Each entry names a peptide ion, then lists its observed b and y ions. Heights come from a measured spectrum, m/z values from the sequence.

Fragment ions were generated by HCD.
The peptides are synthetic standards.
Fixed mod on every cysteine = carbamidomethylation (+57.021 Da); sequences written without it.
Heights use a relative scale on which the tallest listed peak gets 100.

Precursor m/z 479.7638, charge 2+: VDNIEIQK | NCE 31
-----
* MZ=147.113|INT=17 (y1+)
* MZ=215.103|INT=51 (b2+)
* MZ=259.153|INT=2 (y4++)
* MZ=275.171|INT=34 (y2+)
* MZ=329.146|INT=26 (b3+)
* MZ=388.255|INT=37 (y3+)
* MZ=442.230|INT=1 (b4+)
* MZ=517.298|INT=50 (y4+)
* MZ=571.272|INT=1 (b5+)
* MZ=630.382|INT=26 (y5+)
* MZ=744.425|INT=68 (y6+)
* MZ=859.452|INT=100 (y7+)
-----

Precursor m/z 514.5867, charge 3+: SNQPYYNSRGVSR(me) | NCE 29
-----
* MZ=189.135|INT=2 (y1+)
* MZ=202.082|INT=7 (b2+)
* MZ=330.141|INT=4 (b3+)
* MZ=338.198|INT=2 (y6++)
* MZ=395.220|INT=4 (y7++)
* MZ=476.752|INT=6 (y8++)
* MZ=558.283|INT=11 (y9++)
* MZ=606.810|INT=100 (y10++)
* MZ=670.839|INT=14 (y11++)
-----

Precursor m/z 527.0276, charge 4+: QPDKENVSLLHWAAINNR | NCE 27
-----
* MZ=175.119|INT=2 (y1+)
* MZ=258.648|INT=2 (y4++)
* MZ=289.162|INT=3 (y2+)
* MZ=403.205|INT=26 (y3+)
* MZ=422.725|INT=7 (y7++)
* MZ=483.249|INT=2 (b12+++)
* MZ=491.254|INT=28 (y8++)
* MZ=516.289|INT=19 (y4+)
* MZ=547.796|INT=19 (y9++)
* MZ=587.326|INT=35 (y5+)
* MZ=604.338|INT=29 (y10++)
* MZ=627.331|INT=4 (y16+++)
* MZ=647.854|INT=100 (y11++)
* MZ=658.363|INT=42 (y6+)
* MZ=659.682|INT=4 (y17+++)
* MZ=697.389|INT=14 (y12++)
* MZ=754.410|INT=2 (y13++)
* MZ=844.442|INT=30 (y7+)
* MZ=981.501|INT=4 (y8+)
-----

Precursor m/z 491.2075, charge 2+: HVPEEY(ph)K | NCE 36
-----
* MZ=147.113|INT=20 (y1+)
* MZ=237.135|INT=68 (b2+)
* MZ=373.144|INT=7 (y5++)
* MZ=390.142|INT=60 (y2+)
* MZ=519.185|INT=26 (y3+)
* MZ=648.228|INT=7 (y4+)
* MZ=745.280|INT=100 (y5+)
-----

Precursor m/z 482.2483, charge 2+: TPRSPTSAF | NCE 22
-----
* MZ=166.086|INT=77 (y1+)
* MZ=199.108|INT=1 (b2+)
* MZ=237.123|INT=28 (y2+)
* MZ=270.150|INT=1 (b5++)
* MZ=320.674|INT=4 (b6++)
* MZ=324.155|INT=6 (y3+)
* MZ=364.190|INT=9 (b7++)
* MZ=399.709|INT=52 (b8++)
* MZ=431.725|INT=6 (y8++)
* MZ=442.241|INT=3 (b4+)
* MZ=522.256|INT=2 (y5+)
* MZ=539.294|INT=6 (b5+)
* MZ=609.288|INT=2 (y6+)
* MZ=640.341|INT=20 (b6+)
* MZ=727.373|INT=41 (b7+)
* MZ=765.389|INT=2 (y7+)
* MZ=798.410|INT=100 (b8+)
-----

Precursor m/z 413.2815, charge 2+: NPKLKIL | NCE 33
-----
* MZ=132.102|INT=47 (y1+)
* MZ=212.103|INT=6 (b2+)
* MZ=245.186|INT=16 (y2+)
* MZ=307.734|INT=5 (y5++)
* MZ=340.198|INT=16 (b3+)
* MZ=347.734|INT=9 (b6++)
* MZ=356.260|INT=100 (y6++)
* MZ=373.281|INT=12 (y3+)
* MZ=453.282|INT=36 (b4+)
* MZ=486.365|INT=22 (y4+)
* MZ=581.377|INT=13 (b5+)
* MZ=614.460|INT=23 (y5+)
* MZ=694.461|INT=10 (b6+)
* MZ=711.513|INT=28 (y6+)
-----

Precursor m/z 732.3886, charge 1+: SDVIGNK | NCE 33
-----
* MZ=147.113|INT=14 (y1+)
* MZ=203.066|INT=15 (b2+)
* MZ=261.156|INT=36 (y2+)
* MZ=302.135|INT=100 (b3+)
* MZ=318.177|INT=95 (y3+)
* MZ=415.219|INT=8 (b4+)
* MZ=431.261|INT=54 (y4+)
* MZ=472.240|INT=7 (b5+)
* MZ=530.330|INT=26 (y5+)
* MZ=586.283|INT=2 (b6+)
* MZ=645.357|INT=2 (y6+)
-----

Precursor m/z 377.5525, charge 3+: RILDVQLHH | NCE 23
-----
* MZ=156.077|INT=15 (y1+)
* MZ=203.614|INT=2 (y3++)
* MZ=249.655|INT=2 (b4++)
* MZ=267.643|INT=4 (y4++)
* MZ=270.192|INT=9 (b2+)
* MZ=293.136|INT=8 (y2+)
* MZ=299.190|INT=3 (b5++)
* MZ=317.177|INT=10 (y5++)
* MZ=383.277|INT=11 (b3+)
* MZ=406.220|INT=26 (y3+)
* MZ=488.290|INT=2 (b8++)
* MZ=498.303|INT=100 (b4+)
* MZ=534.278|INT=19 (y4+)
* MZ=597.372|INT=27 (b5+)
* MZ=633.347|INT=3 (y5+)
* MZ=725.430|INT=6 (b6+)
* MZ=748.374|INT=2 (y6+)
* MZ=838.515|INT=2 (b7+)
-----

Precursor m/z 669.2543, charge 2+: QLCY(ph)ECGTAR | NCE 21
-----
* MZ=175.119|INT=10 (y1+)
* MZ=242.150|INT=13 (b2+)
* MZ=246.156|INT=18 (y2+)
* MZ=347.204|INT=7 (y3+)
* MZ=404.225|INT=28 (y4+)
* MZ=548.683|INT=100 (y8++)
* MZ=564.256|INT=31 (y5+)
* MZ=605.225|INT=8 (y9++)
* MZ=693.298|INT=29 (y6+)
* MZ=774.253|INT=6 (b5+)
* MZ=936.328|INT=40 (y7+)
* MZ=1096.359|INT=38 (y8+)
-----

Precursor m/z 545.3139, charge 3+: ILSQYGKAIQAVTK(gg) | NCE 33
-----
* MZ=227.175|INT=41 (b2+)
* MZ=261.156|INT=55 (y1+)
* MZ=314.207|INT=4 (b3+)
* MZ=362.203|INT=100 (y2+)
* MZ=461.272|INT=8 (y3+)
* MZ=515.306|INT=3 (y9++)
* MZ=532.309|INT=8 (y4+)
* MZ=587.335|INT=4 (b11++)
* MZ=596.838|INT=3 (y10++)
* MZ=605.329|INT=2 (b5+)
* MZ=660.367|INT=6 (y5+)
* MZ=704.383|INT=16 (y12++)
* MZ=760.925|INT=5 (y13++)
* MZ=844.489|INT=4 (y7+)
* MZ=861.483|INT=13 (b8+)
* MZ=1029.605|INT=9 (y9+)
* MZ=1173.663|INT=3 (b11+)
* MZ=1192.668|INT=6 (y10+)
-----

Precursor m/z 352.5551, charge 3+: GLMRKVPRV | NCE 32
-----
* MZ=118.086|INT=2 (y1+)
* MZ=171.113|INT=5 (b2+)
* MZ=186.124|INT=5 (y3++)
* MZ=274.187|INT=4 (y2+)
* MZ=343.213|INT=8 (b6++)
* MZ=371.240|INT=83 (y3+)
* MZ=377.756|INT=8 (y6++)
* MZ=443.276|INT=100 (y7++)
* MZ=458.254|INT=4 (b4+)
* MZ=470.309|INT=12 (y4+)
* MZ=499.818|INT=6 (y8++)
* MZ=586.349|INT=22 (b5+)
* MZ=598.404|INT=15 (y5+)
-----

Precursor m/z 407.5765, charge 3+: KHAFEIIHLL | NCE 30
-----
* MZ=132.102|INT=70 (y1+)
* MZ=245.186|INT=22 (y2+)
* MZ=266.161|INT=22 (b2+)
* MZ=307.158|INT=10 (b5++)
* MZ=337.198|INT=45 (b3+)
* MZ=382.245|INT=100 (y3+)
* MZ=484.267|INT=15 (b4+)
* MZ=488.772|INT=28 (b8++)
* MZ=495.329|INT=62 (y4+)
* MZ=608.413|INT=25 (y5+)
* MZ=613.309|INT=45 (b5+)
* MZ=726.393|INT=30 (b6+)
* MZ=737.456|INT=13 (y6+)
* MZ=839.477|INT=30 (b7+)
-----

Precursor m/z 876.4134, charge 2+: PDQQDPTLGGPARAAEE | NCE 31
-----
* MZ=148.060|INT=5 (y1+)
* MZ=213.087|INT=17 (b2+)
* MZ=277.103|INT=2 (y2+)
* MZ=341.146|INT=61 (b3+)
* MZ=469.204|INT=33 (b4+)
* MZ=575.278|INT=5 (y5+)
* MZ=584.231|INT=69 (b5+)
* MZ=584.801|INT=3 (y12++)
* MZ=667.328|INT=2 (b13++)
* MZ=702.847|INT=4 (b14++)
* MZ=706.344|INT=2 (y14++)
* MZ=738.365|INT=6 (b15++)
* MZ=743.368|INT=9 (y7+)
* MZ=770.374|INT=3 (y15++)
* MZ=782.332|INT=4 (b7+)
* MZ=800.390|INT=13 (y8+)
* MZ=802.887|INT=11 (b16++)
* MZ=857.411|INT=44 (y9+)
* MZ=895.416|INT=5 (b8+)
* MZ=952.437|INT=3 (b9+)
* MZ=970.495|INT=11 (y10+)
* MZ=1071.543|INT=5 (y11+)
* MZ=1168.596|INT=100 (y12+)
* MZ=1283.623|INT=25 (y13+)
* MZ=1411.681|INT=9 (y14+)
* MZ=1539.740|INT=2 (y15+)
* MZ=1654.767|INT=2 (y16+)
-----